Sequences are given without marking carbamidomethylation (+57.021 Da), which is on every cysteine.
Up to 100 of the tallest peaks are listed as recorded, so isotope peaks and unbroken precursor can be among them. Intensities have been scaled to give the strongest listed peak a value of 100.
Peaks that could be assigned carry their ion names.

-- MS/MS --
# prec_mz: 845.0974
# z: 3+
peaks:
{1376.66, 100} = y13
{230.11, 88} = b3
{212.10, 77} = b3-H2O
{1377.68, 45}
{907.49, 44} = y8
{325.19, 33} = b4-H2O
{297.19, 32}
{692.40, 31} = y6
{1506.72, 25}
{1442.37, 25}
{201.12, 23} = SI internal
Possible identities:
1. AASIQTTNLKEPDDAANTLVDAFK: 60%
2. anything else: 40%
Neutral mass: 2532.270 Da

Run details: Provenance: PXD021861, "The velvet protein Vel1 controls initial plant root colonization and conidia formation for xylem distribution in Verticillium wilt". Taxonomy: Verticillium dahliae JR2. Proteins were subjected to digestion with trypsin. The measurements were made on Q Exactive HF. Peaks come from MaxQuant's processed lists, in which most multiply charged fragments are given as 1+.